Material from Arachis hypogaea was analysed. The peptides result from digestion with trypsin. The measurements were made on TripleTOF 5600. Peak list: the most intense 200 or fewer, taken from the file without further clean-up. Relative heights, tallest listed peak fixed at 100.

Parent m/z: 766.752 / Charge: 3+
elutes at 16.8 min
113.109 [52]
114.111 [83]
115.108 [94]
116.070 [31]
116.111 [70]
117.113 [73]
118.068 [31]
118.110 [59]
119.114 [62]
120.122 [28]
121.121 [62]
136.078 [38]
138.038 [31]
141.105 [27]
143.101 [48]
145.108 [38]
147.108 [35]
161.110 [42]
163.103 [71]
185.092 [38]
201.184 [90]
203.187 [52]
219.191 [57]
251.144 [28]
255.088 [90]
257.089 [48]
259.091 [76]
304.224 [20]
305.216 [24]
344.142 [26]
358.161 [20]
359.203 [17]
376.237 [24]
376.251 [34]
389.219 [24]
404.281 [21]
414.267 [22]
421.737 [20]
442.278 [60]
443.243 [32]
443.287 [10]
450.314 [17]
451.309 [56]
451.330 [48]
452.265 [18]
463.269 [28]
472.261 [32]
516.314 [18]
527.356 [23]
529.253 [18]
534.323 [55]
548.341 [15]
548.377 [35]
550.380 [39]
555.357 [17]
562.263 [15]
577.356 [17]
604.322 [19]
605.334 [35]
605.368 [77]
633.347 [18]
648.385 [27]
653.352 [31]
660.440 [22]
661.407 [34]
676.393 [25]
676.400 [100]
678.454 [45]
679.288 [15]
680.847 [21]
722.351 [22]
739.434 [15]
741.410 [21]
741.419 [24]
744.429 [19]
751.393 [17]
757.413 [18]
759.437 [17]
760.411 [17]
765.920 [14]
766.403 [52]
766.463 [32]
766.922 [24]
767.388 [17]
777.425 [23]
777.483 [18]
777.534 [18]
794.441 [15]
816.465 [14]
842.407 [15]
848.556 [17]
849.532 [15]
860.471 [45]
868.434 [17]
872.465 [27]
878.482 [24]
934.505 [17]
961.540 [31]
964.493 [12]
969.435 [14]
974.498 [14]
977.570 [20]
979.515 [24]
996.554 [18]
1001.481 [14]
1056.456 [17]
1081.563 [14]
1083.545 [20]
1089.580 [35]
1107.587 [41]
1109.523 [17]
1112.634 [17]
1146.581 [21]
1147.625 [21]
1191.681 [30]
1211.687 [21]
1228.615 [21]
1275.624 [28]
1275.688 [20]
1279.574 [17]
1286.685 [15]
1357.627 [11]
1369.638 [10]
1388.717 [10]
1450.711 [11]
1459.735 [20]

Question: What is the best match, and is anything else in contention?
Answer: {"(+304.21)-ASAAATTTQVDEAVQVK(+304.21)": "very high"}

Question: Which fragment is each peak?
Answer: 113.109 is reporter ion, 114.111 is reporter ion, 115.108 is reporter ion, 116.111 is reporter ion, 117.113 is reporter ion, 118.110 is reporter ion, 119.114 is reporter ion, 120.122 is reporter ion, 121.121 is reporter ion, 376.251 is b1, 451.309 is y1, 516.314 is b3-H2O, 534.323 is b3, 550.380 is y2, 605.368 is b4, 661.407 is y3-NH3, 676.393 is b5, 678.454 is y3, 759.437 is b6-H2O, 777.425 is b6, 848.556 is y5, 860.471 is b7-H2O, 878.482 is b7, 961.540 is b8-H2O, 1089.580 is b9-H2O, 1107.587 is b9, 1191.681 is y8, 1450.711 is b12

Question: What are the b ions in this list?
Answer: b1, b3, b4, b5, b6, b7, b9 and b12.

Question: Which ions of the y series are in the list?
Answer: y1, y2, y3, y5 and y8.